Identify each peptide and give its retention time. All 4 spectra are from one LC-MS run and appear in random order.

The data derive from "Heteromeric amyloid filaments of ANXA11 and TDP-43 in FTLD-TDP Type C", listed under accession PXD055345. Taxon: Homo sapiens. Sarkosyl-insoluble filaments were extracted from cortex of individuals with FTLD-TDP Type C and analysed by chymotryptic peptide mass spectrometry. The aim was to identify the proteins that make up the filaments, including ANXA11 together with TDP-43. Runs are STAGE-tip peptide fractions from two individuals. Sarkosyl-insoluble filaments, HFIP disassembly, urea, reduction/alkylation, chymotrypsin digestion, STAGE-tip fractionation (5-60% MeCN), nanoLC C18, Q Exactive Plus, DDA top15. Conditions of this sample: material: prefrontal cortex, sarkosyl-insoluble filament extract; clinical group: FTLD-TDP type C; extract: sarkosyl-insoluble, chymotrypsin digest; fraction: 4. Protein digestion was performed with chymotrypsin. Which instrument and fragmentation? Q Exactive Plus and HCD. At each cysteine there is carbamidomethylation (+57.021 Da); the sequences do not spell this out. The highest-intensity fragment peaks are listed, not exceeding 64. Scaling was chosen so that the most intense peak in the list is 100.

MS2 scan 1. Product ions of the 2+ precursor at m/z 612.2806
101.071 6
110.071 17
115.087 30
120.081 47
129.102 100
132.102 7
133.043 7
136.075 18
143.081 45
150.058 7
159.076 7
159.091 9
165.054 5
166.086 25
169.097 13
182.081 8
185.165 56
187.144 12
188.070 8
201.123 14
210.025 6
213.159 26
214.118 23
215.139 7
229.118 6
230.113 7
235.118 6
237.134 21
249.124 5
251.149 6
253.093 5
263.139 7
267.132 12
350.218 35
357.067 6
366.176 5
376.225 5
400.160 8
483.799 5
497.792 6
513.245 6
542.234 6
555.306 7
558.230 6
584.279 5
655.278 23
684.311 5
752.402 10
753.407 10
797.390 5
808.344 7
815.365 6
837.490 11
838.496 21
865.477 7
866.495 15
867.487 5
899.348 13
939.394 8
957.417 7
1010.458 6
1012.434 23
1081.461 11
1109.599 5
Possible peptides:
  AAAAFDHICTF, confident
Assigned peaks: 166.086 = y1; 267.132 = y2; 939.394 = y7; 1081.461 = y9; 143.081 = b2; 214.118 = b3; 684.311 = b7; 797.390 = b8; 957.417 = b9; 249.124 = y2-H2O; 115.087 = a2; 366.176 = int DHI; 400.160 = int FDH; 513.245 = int FDHI; 110.071 = immonium H; 120.081 = immonium F; 133.043 = immonium C(cam)
Elution time: 79.5 minutes

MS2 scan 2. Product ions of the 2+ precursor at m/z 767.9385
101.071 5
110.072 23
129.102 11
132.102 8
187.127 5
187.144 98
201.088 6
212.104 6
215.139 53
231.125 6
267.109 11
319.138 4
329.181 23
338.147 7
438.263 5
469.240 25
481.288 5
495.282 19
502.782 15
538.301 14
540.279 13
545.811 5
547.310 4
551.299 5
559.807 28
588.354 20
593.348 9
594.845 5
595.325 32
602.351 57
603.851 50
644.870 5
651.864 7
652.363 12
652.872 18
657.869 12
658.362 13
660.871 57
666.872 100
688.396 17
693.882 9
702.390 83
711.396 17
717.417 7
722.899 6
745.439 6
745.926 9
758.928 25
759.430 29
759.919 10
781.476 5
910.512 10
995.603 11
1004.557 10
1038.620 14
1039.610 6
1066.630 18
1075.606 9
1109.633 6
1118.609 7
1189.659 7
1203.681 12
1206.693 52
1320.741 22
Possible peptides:
  TINPAKRITAHEAL, confident
Assigned peaks: 132.102 = y1; 469.240 = y4; 540.279 = y5; 910.512 = y8; 1038.620 = y9; 1109.633 = y10; 1206.693 = y11; 603.851 = y11²⁺; 1320.741 = y12; 660.871 = y12²⁺; 717.417 = y13²⁺; 215.139 = b2; 329.181 = b3; 781.476 = b7; 995.603 = b9; 1066.630 = b10; 1203.681 = b11; 602.351 = b11²⁺; 666.872 = b12²⁺; 702.390 = b13²⁺; 1189.659 = y11-NH3; 594.845 = y11-H2O²⁺; 651.864 = y12-H2O²⁺; 652.363 = y12-NH3²⁺; 593.348 = b11-H2O²⁺; 657.869 = b12-H2O²⁺; 658.362 = b12-NH3²⁺; 693.882 = b13-NH3²⁺; 187.144 = a2; 758.928 = p-H2O²⁺; 759.430 = p-NH3²⁺; 201.088 = int EA; 212.104 = int NP; 267.109 = int HE; 338.147 = int AHE; 110.072 = immonium H
Elution time: 44.5 minutes

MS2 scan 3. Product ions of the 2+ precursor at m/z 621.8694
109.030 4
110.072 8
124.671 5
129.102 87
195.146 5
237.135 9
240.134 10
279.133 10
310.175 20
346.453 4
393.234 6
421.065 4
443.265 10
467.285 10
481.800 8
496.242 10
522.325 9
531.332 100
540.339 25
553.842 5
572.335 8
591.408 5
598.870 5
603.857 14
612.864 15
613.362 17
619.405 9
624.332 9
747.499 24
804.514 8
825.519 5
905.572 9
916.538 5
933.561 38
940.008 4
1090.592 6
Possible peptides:
  VHRLIKGEKY, confident
Assigned peaks: 310.175 = y2; 496.242 = y4; 624.332 = y5; 572.335 = y9²⁺; 237.135 = b2; 393.234 = b3; 619.405 = b5; 747.499 = b6; 804.514 = b7; 933.561 = b8; 467.285 = b8²⁺; 531.332 = b9²⁺; 916.538 = b8-NH3; 522.325 = b9-H2O²⁺; 591.408 = a5; 905.572 = a8; 612.864 = p-H2O²⁺; 613.362 = p-NH3²⁺; 110.072 = immonium H
Elution time: 15.6 minutes

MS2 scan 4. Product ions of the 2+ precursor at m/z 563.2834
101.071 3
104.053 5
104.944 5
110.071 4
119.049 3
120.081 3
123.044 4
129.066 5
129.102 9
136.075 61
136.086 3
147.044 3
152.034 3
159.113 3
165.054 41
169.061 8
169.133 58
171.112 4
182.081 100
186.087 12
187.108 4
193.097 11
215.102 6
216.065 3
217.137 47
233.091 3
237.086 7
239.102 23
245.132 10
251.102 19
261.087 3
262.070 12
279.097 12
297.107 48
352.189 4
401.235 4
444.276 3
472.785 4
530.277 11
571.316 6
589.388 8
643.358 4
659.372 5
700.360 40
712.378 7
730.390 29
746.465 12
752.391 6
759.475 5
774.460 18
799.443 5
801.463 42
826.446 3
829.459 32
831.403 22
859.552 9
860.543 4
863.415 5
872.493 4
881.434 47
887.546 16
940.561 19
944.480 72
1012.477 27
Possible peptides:
  LMERLSVDY, confident
Assigned peaks: 182.081 = y1; 297.107 = y2; 752.391 = y6; 881.434 = y7; 1012.477 = y8; 245.132 = b2; 530.277 = b4; 643.358 = b5; 730.390 = b6; 829.459 = b7; 944.480 = b8; 279.097 = y2-H2O; 712.378 = b6-H2O; 217.137 = a2; 801.463 = a7; 159.113 = int SV-CO; 187.108 = int SV; 215.102 = int VD; 104.053 = immonium M; 136.075 = immonium Y
Elution time: 70.5 minutes